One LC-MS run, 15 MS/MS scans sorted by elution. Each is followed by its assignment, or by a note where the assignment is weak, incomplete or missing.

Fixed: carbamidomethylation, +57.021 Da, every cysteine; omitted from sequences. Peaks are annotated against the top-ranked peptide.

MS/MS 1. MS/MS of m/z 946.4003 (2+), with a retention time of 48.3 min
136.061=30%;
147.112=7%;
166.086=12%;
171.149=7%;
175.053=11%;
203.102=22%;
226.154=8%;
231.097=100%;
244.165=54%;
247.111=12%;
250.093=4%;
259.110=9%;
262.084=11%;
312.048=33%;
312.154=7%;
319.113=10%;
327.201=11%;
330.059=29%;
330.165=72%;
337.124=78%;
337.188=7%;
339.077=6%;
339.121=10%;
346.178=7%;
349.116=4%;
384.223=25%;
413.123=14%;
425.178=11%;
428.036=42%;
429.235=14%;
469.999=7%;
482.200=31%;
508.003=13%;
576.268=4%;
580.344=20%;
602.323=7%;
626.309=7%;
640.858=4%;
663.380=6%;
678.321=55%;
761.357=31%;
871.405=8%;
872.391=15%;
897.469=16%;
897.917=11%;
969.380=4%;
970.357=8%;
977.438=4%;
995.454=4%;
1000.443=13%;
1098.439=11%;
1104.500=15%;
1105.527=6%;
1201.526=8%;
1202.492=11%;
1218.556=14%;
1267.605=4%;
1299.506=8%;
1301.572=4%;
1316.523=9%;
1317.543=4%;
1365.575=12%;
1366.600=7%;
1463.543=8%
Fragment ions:
y1	147.112
a2	203.102
y2-H2O	226.154
b2	231.097
y2	244.165
internal VM[Oxidation]	247.111
internal M[Oxidation]N	262.084
b3-H2O	312.154
y3-H3PO4	327.201
b3	330.165
internal VVM[Oxidation]	346.178
internal M[Oxidation]NS	349.116
y4-H3PO4	384.223
y3	425.178
b4	429.235
y4	482.200
b5	576.268
y6-H3PO4	580.344
b6-CH4SO	626.309
y6	678.321
y7-H3PO4	761.357
y8-H2O	969.380
y8-NH3	970.357
y10-H3PO4	1104.500
y10	1202.492
y11-H3PO4	1218.556
y11-NH3	1299.506
y11	1316.523
y12-H3PO4	1365.575
Match: TEVVM[Oxidation]NSQQT[Phospho]PVGT[Phospho]PK
Conf.: 99%
Other candidates: n/a
Formula: C72H124N20O33P2S | Theoretical neutral mass: 1890.7836 Da | Order not shown by the fragments: T1-E2, S7-T10, P11-V12

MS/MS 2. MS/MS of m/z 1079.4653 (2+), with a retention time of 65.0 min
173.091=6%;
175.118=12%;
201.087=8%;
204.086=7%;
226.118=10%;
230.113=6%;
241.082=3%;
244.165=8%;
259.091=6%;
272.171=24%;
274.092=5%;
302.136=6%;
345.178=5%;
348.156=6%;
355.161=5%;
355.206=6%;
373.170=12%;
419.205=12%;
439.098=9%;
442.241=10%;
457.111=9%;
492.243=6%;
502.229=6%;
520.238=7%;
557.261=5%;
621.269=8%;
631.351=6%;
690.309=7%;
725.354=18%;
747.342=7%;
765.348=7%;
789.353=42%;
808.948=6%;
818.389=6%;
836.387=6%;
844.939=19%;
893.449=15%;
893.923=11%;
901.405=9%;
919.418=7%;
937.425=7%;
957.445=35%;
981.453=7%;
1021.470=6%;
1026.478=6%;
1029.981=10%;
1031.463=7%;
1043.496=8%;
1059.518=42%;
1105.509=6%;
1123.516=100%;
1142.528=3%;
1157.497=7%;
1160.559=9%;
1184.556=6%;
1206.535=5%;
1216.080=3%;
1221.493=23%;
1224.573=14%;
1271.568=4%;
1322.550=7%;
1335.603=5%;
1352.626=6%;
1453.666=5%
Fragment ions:
b2	173.091
y1	175.118
internal AE	201.087
b3-H2O	226.118
internal TQ	230.113
y2	272.171
internal TAE	302.136
a4	345.178
internal AEF	348.156
b4-H2O	355.161
y3-CH4SO	355.206
b4	373.170
y3	419.205
a5	492.243
b5-H2O	502.229
b5	520.238
y5	621.269
b7-H2O	690.309
y7-CH4SO	725.354
y7	789.353
y9-CH4SO	893.449
b9-H2O	919.418
b9	937.425
y9	957.445
y11-H3PO4	1123.516
y11-CH4SO	1157.497
y11	1221.493
y12-H3PO4	1224.573
y12	1322.550
y13-H3PO4	1352.626
y14-H3PO4	1453.666
Match: ATAEFSTQTPS[Phospho]PAPASDM[Oxidation]PR
Conf.: 99%
Other candidates: n/a
Formula: C87H137N24O36PS | Theoretical neutral mass: 2156.9086 Da | Order not shown by the fragments: A1-T2, A3-E4, S6-Q8, P10-S11, P12-A13, P14-A15, S16-D17

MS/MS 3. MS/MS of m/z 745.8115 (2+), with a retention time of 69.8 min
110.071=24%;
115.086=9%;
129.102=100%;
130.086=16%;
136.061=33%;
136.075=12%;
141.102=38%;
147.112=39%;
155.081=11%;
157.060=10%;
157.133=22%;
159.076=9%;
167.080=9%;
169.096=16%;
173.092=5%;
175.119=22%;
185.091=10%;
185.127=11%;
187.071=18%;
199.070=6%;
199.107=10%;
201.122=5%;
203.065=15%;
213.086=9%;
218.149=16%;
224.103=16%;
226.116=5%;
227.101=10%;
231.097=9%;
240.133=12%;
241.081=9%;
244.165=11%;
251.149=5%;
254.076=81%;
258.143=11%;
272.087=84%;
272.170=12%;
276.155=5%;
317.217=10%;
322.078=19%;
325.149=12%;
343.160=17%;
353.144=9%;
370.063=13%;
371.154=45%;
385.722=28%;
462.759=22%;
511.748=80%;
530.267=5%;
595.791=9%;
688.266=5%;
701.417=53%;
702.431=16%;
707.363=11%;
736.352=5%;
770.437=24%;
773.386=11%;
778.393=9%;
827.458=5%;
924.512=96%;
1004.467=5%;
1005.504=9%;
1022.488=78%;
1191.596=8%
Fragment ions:
y1-H2O	129.102
y1-NH3	130.086
y1	147.112
internal PG	155.081
internal PS-H2O	167.080
internal PS	185.091
y2-NH3	201.122
b2	203.065
y2	218.149
b3-H3PO4	272.087
y3	317.217
internal PGS[Phospho]	322.078
b3	370.063
b4-H3PO4	371.154
y8-H3PO4++	385.722
y10-H3PO4++	462.759
y10++	511.748
y12-H3PO4++	595.791
y7	701.417
y8-H3PO4	770.437
y9-H3PO4	827.458
y10-H3PO4	924.512
y10	1022.488
Match: DSS[Phospho]VPGS[Phospho]PSSIVAK
Conf.: 95%
Other candidates: n/a
Formula: C56H97N15O28P2 | Theoretical neutral mass: 1489.6103 Da | Order not shown by the fragments: D1-S2, P5-S7, P8-I11

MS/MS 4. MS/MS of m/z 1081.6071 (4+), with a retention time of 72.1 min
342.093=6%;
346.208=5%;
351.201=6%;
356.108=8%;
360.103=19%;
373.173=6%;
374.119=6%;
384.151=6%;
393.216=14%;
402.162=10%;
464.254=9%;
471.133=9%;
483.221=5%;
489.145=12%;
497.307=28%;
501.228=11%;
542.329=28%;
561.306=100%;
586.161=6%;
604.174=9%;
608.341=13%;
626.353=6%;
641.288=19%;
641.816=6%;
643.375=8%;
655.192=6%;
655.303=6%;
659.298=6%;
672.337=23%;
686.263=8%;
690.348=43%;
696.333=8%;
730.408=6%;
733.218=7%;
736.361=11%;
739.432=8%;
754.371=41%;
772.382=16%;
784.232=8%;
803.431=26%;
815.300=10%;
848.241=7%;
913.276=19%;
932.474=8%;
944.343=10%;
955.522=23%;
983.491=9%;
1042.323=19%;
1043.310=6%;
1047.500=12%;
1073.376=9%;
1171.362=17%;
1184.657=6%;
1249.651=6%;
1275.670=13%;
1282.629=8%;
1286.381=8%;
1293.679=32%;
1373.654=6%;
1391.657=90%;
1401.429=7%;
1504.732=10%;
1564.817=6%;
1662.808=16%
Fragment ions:
internal EDD-H2O	342.093
internal DEE-H2O	356.108
internal EDD	360.103
b3	373.173
internal DEE	374.119
y3	393.216
y4	464.254
internal EEDD	489.145
y5-CH4SO	497.307
y5	561.306
y6-CH4SO	626.353
b5	655.192
y6-H2O	672.337
b6-H3PO4	686.263
y6	690.348
y7-CH4SO	739.432
b6	784.232
y7	803.431
b7-H3PO4	815.300
b7	913.276
y8	932.474
b8-H3PO4	944.343
b8	1042.323
y9	1047.500
b9-H3PO4	1073.376
b9	1171.362
b10	1286.381
b11	1401.429
Match: KEDS[Phospho]DEEEEDDS[Phospho]EEDDEDDEDEDEDEDEIEPAVM[Oxidation]K
Conf.: 90%
Other candidates: n/a
Formula: C160H237N37O97P2S | Theoretical neutral mass: 4322.3946 Da | Order not shown by the fragments: K1-D3, S4-D5, S12-E26, V33-K35

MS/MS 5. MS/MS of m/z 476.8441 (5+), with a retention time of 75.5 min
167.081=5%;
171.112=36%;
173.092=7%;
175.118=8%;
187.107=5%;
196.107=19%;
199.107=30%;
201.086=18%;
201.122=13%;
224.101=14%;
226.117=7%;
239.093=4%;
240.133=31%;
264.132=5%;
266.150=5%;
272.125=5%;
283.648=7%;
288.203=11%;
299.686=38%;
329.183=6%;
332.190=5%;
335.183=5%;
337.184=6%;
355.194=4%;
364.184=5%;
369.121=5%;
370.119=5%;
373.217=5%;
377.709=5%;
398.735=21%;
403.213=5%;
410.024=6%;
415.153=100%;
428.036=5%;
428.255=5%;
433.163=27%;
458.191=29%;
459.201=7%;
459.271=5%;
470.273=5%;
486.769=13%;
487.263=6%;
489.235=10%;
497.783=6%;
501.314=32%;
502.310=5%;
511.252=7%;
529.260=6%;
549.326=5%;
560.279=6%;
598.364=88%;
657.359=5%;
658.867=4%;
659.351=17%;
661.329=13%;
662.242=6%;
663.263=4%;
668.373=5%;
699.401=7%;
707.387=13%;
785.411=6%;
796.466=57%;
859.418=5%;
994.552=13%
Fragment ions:
b3-H2O	240.133
internal PPA	266.150
internal AEA	272.125
y5++	299.686
b4	329.183
y9+++	332.190
internal PPAA	337.184
y7++	398.735
y9++	497.783
y4	501.314
b6-H2O	511.252
b6	529.260
y5	598.364
y13-H3PO4++	658.867
y6	699.401
y14-H3PO4++	707.387
y7	796.466
y9	994.552
Match: GSLAEAVGSPPPAAT[Phospho]PTPTPPTRK
Conf.: 85%
Other candidates: GSLAEAVGS[Phospho]PPPAATPTPTPPTRK (5%)
The peaks do not settle the modification site.
Formula: C101H167N28O36P | Theoretical neutral mass: 2379.1835 Da | Order not shown by the fragments: G1-A4, E5-A6, V7-T15, P16-T17, P21-K24

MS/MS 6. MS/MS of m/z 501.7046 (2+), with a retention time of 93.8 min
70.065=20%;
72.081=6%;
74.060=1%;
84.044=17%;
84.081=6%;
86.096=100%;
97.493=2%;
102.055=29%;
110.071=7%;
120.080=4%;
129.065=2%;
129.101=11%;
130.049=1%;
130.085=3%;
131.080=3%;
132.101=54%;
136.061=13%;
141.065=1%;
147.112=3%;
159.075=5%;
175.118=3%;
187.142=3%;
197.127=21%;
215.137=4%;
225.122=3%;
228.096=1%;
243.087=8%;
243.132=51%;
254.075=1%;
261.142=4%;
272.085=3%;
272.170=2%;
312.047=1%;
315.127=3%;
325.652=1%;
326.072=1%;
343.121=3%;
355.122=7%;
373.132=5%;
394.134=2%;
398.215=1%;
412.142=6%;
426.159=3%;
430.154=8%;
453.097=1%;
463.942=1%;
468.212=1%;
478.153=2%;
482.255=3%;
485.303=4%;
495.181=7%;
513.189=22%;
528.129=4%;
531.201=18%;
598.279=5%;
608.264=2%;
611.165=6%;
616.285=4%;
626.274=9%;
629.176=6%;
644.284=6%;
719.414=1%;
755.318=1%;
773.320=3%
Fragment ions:
imm. T	74.060
imm. E-H2O	84.044
imm. L/I	86.096
imm. E	102.055
a2	131.080
y1	132.101
b2-H2O	141.065
b2	159.075
internal TI-CO	187.142
internal TI-H2O	197.127
internal TI	215.137
b3-H3PO4	228.096
y2-H2O	243.132
y2	261.142
b4-H3PO4	315.127
b3	326.072
b5-H3PO4	430.154
b5	528.129
b6-H3PO4	531.201
b6-H2O	611.165
b6	629.176
b7-H3PO4	644.284
b8-H3PO4	773.320
Match: SAS[Phospho]SDTIEL
Conf.: 80%
Other candidates: SASS[Phospho]DTIEL (10%); S[Phospho]ASSDTIEL (10%)
The peaks do not settle the modification site.

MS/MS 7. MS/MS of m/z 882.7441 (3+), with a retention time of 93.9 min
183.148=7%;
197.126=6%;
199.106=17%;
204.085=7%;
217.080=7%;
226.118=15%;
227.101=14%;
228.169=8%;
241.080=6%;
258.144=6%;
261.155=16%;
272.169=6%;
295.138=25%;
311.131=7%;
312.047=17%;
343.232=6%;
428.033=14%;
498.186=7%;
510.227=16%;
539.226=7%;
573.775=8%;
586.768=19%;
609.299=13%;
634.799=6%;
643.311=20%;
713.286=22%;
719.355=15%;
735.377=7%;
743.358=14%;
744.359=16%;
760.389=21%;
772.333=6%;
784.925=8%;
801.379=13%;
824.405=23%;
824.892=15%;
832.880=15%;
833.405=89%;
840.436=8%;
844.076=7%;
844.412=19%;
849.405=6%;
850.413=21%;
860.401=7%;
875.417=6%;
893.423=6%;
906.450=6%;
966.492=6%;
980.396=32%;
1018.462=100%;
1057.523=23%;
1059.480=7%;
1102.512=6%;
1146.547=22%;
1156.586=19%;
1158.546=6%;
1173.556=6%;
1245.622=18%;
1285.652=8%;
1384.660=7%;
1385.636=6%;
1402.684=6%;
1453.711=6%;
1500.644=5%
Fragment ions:
y2	261.155
b5	498.186
b11-H3PO4++	539.226
y10++	573.775
b7	713.286
y6	719.355
y14++	784.925
b10-H3PO4	980.396
y9	1018.462
y10	1146.547
y11	1245.622
b14-H3PO4	1402.684
b14	1500.644
Match: TGSDHTNPTS[Phospho]PLLVKPSDLSEENK
Conf.: 75%
Other candidates: TGSDHTNPT[Phospho]SPLLVKPSDLSEENK (10%)
The peaks do not settle the modification site.

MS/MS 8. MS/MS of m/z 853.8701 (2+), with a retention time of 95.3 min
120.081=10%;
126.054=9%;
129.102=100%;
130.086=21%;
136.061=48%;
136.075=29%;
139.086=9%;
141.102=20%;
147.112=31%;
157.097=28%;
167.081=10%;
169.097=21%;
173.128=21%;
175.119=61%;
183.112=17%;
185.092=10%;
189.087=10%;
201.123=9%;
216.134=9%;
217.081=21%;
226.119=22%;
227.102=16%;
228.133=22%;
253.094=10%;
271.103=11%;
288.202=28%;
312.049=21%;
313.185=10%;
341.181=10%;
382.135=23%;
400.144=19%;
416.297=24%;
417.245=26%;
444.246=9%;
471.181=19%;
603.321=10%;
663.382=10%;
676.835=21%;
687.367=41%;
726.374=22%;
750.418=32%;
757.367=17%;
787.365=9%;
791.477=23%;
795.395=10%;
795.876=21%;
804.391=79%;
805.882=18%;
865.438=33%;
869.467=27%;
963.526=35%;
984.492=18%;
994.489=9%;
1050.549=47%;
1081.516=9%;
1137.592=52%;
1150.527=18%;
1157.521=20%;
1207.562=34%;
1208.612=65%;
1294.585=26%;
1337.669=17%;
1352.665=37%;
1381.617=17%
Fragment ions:
imm. F	120.081
y1	175.119
b2	228.133
y2	288.202
y3	417.245
y5	663.382
y6	750.418
y7	865.438
y8	994.489
y9	1081.516
y10-H3PO4	1150.527
y11-H3PO4	1207.562
y12-H3PO4	1294.585
y13-H3PO4	1381.617
Match: LNSSGS[Phospho]SEDSFVEIR
Conf.: 90%
Other candidates: n/a
Formula: C67H108N19O31P | Theoretical neutral mass: 1705.7196 Da | Order not shown by the fragments: L1-N2, S3-S6, F11-V12

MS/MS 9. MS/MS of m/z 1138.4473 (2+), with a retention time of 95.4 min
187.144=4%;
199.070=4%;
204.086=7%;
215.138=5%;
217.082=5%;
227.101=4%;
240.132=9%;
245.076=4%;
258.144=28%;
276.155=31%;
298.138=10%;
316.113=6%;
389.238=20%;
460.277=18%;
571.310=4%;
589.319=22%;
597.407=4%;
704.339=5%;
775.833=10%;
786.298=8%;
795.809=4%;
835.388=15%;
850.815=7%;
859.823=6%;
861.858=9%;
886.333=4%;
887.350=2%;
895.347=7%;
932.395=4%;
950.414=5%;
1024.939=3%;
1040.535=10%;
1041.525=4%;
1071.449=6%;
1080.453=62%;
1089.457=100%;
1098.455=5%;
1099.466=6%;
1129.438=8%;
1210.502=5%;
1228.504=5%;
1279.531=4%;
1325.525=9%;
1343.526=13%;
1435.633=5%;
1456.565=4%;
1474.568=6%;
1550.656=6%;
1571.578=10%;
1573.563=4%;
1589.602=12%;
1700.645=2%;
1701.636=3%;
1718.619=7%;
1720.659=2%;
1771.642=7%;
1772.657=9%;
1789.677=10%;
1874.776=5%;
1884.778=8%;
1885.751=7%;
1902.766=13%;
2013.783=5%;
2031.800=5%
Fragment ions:
b2-H2O	199.070
b2	217.082
internal ED	245.076
y2-H2O	258.144
y2	276.155
b3-H2O	298.138
internal DEA	316.113
y3	389.238
y4	460.277
y5-H2O	571.310
y5	589.319
y6	704.339
y13++	775.833
y7	835.388
b16-H3PO4++	859.823
y15++	861.858
b17-H3PO4++	895.347
y8-H2O	932.395
y8	950.414
y19-H3PO4++	1024.939
p-H3PO4++	1089.457
b11-H3PO4	1099.466
p-H2O++	1129.438
b12-H3PO4	1228.504
y11	1279.531
b13-H3PO4	1343.526
y12	1435.633
b14-H3PO4	1474.568
y13	1550.656
b15-H3PO4	1589.602
b17-H3PO4	1789.677
b18-H3PO4	1902.766
b19-H3PO4	2031.800
Match: ESVAS[Phospho]GDDRAEEDMDEALEK
Conf.: 45%
Other candidates: ESVAS[Phospho]GDDRAEEDMDEAIEK (45%); ES[Phospho]VASGDDRAEEDMDEALEK (5%)

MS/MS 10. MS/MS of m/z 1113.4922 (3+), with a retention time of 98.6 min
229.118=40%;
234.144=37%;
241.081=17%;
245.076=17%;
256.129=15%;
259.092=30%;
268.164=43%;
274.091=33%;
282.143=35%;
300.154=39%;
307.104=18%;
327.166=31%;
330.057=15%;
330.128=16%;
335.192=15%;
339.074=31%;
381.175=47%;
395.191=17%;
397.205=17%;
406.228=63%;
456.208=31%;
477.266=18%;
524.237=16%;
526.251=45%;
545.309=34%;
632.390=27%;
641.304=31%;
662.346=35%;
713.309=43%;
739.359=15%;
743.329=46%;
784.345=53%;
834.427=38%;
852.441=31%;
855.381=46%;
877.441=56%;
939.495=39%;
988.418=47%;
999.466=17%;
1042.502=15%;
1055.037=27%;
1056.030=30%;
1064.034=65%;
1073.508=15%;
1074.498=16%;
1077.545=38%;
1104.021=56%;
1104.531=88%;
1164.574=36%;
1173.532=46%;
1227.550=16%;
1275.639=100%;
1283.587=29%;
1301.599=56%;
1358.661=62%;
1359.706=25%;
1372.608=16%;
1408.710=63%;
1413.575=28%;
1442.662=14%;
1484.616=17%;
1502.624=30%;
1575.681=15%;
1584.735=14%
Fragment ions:
b2	229.118
y2	234.144
b3-H2O	282.143
b3	300.154
y3	335.192
y4	406.228
y5	477.266
y7	662.346
y15-H3PO4++	739.359
y9	877.441
y11	1077.545
y12	1164.574
b11	1173.532
b12-H2O	1283.587
b12	1301.599
y14	1408.710
y27++	1484.616
b28++	1502.624
y15	1575.681
Match: EVAATEEDATRQPS[Phospho]PTS[Phospho]PFSSLSQGQAATSK
Conf.: 85%
Other candidates: EVAATEEDATRQPSPT[Phospho]S[Phospho]PFSSLSQGQAATSK (5%)
The peaks do not settle the modification site.
Formula: C132H214N38O59P2 | Theoretical neutral mass: 3337.4389 Da | Order not shown by the fragments: E1-V2, T5-R11, P13-T16, P18-F19, S21-L22, S23-Q24, G25-Q26, S30-K31

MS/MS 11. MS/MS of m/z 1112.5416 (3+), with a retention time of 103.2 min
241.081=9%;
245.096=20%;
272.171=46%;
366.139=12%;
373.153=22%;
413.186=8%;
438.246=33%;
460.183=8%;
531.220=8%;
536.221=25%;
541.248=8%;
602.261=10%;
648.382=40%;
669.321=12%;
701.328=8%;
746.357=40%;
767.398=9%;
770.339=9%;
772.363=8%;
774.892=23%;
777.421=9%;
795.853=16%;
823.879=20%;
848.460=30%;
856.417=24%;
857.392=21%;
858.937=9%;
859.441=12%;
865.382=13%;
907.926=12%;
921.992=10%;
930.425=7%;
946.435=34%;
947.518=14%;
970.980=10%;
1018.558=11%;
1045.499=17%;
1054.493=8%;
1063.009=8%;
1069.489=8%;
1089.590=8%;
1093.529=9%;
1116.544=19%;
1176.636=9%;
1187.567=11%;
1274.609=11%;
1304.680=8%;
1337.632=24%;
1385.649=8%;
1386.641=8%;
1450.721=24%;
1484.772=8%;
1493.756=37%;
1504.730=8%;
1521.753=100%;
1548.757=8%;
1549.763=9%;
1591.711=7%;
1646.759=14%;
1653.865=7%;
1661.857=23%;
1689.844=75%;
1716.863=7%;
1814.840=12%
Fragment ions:
internal PM[Oxidation]	245.096
y2	272.171
internal PM[Oxidation]Q	373.153
internal PAPM[Oxidation]	413.186
y4-H3PO4	438.246
internal PM[Oxidation]QS	460.183
internal PM[Oxidation]QSA	531.220
y4	536.221
internal PM[Oxidation]QSAA	602.261
y6-H3PO4	648.382
b13++	669.321
y6	746.357
y15-H3PO4++	774.892
y7-H3PO4	777.421
y15++	823.879
y8-H3PO4	848.460
b8	856.417
y7-H2O	857.392
y17-H3PO4++	858.937
y17-H3PO4++ 13C	859.441
y17++	907.926
y8	946.435
y9-H3PO4	947.518
y10-H3PO4	1018.558
y9	1045.499
y11-H3PO4	1089.590
b11-H2O	1093.529
y10	1116.544
y12-H3PO4	1176.636
y11	1187.567
y12	1274.609
y13-H3PO4	1304.680
b13	1337.632
y13-NH3	1385.649
y13-NH3 13C	1386.641
b14	1450.721
a15	1493.756
b15-NH3	1504.730
b15	1521.753
y15	1646.759
b17	1689.844
y17-H3PO4	1716.863
y17	1814.840
Match: LAGAEEERPGTPELAPAPM[Oxidation]QSAAVAEPLPS[Phospho]PR
Conf.: 90%
Other candidates: n/a
Formula: C140H228N39O51PS | Theoretical neutral mass: 3334.5905 Da | Order not shown by the fragments: L1-R8, P9-E13, P16-A17, P18-Q20, A25-E26, P27-L28, P29-S30, P31-R32

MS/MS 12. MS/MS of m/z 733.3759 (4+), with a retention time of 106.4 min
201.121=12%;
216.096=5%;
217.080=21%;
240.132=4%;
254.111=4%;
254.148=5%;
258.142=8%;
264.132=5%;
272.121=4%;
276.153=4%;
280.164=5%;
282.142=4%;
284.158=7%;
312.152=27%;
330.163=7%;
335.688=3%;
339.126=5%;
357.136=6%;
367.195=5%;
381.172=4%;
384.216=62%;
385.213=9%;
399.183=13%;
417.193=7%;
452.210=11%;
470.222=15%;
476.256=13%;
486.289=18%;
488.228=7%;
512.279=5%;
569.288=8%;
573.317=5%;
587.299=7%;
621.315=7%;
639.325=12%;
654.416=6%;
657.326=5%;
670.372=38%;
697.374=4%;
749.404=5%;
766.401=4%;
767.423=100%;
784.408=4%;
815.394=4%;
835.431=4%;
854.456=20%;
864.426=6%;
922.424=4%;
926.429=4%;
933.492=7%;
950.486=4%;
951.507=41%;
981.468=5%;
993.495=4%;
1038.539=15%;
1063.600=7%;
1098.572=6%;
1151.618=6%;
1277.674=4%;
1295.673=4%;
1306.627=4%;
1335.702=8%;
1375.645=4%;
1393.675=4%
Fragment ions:
internal IS	201.121
b2	217.080
internal SPS-H2O	254.111
y2-H2O	258.142
internal PSP-H2O	264.132
internal SPS	272.121
y2	276.153
internal PSP	282.142
b3-H2O	312.152
b3	330.163
y6++	335.688
y7++	384.216
b4-H2O	399.183
b4	417.193
b5-H2O	470.222
y9++	476.256
y4	486.289
b5	488.228
b6-H2O	569.288
y5	573.317
b6	587.299
internal PPSPLE	621.315
y6	670.372
y7	767.423
y8	854.456
y9-H2O	933.492
y9	951.507
b20-H2O++	981.468
y10	1038.539
b12-H3PO4	1098.572
y11	1151.618
y13	1335.702
Match: DTISAVSGGKLS[Phospho]PSKSPSLSPSPPSPLEK
Conf.: 65%
Other candidates: DTISAVSGGKLSPSKS[Phospho]PSLSPSPPSPLEK (20%); DTISAVS[Phospho]GGKLSPSKSPSLSPSPPSPLEK (5%); DTISAVSGGKLSPS[Phospho]KSPSLSPSPPSPLEK (5%)
The peaks do not settle the modification site.

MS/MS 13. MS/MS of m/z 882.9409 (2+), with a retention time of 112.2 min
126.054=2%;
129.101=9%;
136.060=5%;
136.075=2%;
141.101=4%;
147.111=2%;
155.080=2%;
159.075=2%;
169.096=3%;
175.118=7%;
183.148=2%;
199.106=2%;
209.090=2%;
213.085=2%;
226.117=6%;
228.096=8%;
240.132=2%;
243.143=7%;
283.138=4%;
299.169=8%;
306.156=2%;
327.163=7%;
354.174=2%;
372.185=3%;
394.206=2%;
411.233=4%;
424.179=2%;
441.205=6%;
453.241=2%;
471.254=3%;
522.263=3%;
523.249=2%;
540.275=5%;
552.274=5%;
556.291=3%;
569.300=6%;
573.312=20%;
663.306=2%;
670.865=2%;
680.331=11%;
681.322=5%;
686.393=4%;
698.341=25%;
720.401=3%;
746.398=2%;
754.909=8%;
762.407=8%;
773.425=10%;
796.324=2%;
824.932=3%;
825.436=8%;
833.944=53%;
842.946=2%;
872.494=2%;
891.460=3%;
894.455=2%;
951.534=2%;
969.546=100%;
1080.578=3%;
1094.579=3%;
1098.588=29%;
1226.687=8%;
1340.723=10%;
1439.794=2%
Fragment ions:
internal PG	155.080
b2	159.075
y1	175.118
b3-H3PO4	228.096
internal NK	243.143
y2	306.156
b4-H3PO4	327.163
internal NKE-H2O	354.174
internal NKE	372.185
b5-H3PO4	441.205
internal VNKE	471.254
y5-NH3	556.291
b6-H3PO4	569.300
y5	573.312
y12++	670.865
y6	686.393
b7-H3PO4	698.341
y13++	720.401
y14-H3PO4++	754.909
y7	773.425
b7	796.324
p-H3PO4++	833.944
y8	872.494
b9-H3PO4	894.455
y9-H2O	951.534
y9	969.546
y10-H2O	1080.578
b11-H3PO4	1094.579
y10	1098.588
y11	1226.687
y12	1340.723
y13	1439.794
Match: SAS[Phospho]VNKEPVSLPGIMR
Conf.: 98%
Other candidates: n/a
Formula: C72H126N21O26PS | Theoretical neutral mass: 1763.8641 Da | Order not shown by the fragments: S1-A2, P12-I14

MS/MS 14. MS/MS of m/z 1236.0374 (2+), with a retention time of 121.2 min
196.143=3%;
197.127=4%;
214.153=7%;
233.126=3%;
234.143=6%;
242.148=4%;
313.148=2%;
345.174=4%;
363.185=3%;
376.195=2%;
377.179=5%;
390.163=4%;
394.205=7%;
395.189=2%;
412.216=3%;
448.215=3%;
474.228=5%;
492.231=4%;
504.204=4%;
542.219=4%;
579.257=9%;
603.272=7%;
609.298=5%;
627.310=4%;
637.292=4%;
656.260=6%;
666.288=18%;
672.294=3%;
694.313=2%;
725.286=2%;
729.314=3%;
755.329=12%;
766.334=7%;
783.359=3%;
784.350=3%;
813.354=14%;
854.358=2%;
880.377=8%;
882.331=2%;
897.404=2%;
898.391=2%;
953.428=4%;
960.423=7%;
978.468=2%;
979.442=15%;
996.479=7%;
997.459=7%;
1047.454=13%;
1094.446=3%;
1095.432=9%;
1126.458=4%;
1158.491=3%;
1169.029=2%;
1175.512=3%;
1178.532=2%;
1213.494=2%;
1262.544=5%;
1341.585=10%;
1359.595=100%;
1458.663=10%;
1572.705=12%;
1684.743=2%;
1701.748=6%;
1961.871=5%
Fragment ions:
internal VP	197.127
a2	214.153
y2	234.143
b2	242.148
internal PSQ	313.148
y3-H2O	345.174
y3	363.185
internal PYE	390.163
b4-H3PO4	412.216
y4	492.231
internal PYEN	504.204
y5	579.257
internal PYENV	603.272
y6	666.288
internal PSQSFF	694.313
y7	813.354
y8	960.423
y9	1047.454
b9-H2O	1094.446
b9-NH3	1095.432
y10-NH3	1158.491
y10	1175.512
y11	1262.544
y12-H2O	1341.585
y12	1359.595
y13	1458.663
y14	1572.705
y15	1701.748
y17	1961.871
Match: QITS[Phospho]PYENVPSQSFFSSEESK
Conf.: 80%
Other candidates: QIT[Phospho]SPYENVPSQSFFSSEESK (15%)
The peaks do not settle the modification site.

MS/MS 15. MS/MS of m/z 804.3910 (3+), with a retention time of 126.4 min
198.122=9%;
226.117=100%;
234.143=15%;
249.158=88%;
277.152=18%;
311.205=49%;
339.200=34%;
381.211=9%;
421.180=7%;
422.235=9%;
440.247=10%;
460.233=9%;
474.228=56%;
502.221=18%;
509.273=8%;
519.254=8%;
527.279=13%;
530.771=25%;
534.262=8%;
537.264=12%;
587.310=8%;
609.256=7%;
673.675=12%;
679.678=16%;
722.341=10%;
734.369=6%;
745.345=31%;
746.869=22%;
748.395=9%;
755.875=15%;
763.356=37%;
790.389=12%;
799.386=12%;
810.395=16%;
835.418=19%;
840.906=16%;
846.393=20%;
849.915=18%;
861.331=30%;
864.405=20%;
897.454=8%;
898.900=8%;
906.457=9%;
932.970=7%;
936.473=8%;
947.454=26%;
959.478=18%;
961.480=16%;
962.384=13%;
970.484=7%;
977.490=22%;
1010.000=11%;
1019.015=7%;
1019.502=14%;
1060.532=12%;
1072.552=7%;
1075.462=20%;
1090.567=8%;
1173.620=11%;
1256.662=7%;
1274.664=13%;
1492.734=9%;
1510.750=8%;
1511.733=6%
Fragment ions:
internal PGA	226.117
y2	234.143
a2	249.158
b2	277.152
internal LPGA	339.200
y3	381.211
internal PGEH	421.180
internal PGAIT	440.247
internal PGAITS	527.279
internal PGEHI	534.262
y5-H3PO4	537.264
y14-H3PO4++	755.875
y7-H3PO4	763.356
y15-H3PO4++	799.386
y16-H3PO4++	849.915
y7	861.331
y8-H3PO4	864.405
y16++	898.900
y17-H3PO4++	906.457
y8	962.384
y19-H3PO4++	970.484
y9-H3PO4	977.490
y20-H3PO4++	1019.015
y9	1075.462
y10-H3PO4	1090.567
y14-H3PO4	1510.750
Match: YLPGAITSPGEHILTPES[Phospho]SFSK
Conf.: 55%
Other candidates: YLPGAITSPGEHILTPESS[Phospho]FSK (45%)
The peaks do not settle the modification site.

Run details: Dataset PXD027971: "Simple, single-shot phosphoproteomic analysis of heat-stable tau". Species listed for the study: Macaca mulatta and Rattus norvegicus. The sample: material: dorsolateral prefrontal cortex; time: 25.3 years of age; age group: aged; extract: heat-stable fraction, TiO2 phosphopeptide enrichment. Protease: trypsin. Source instrument: Q Exactive.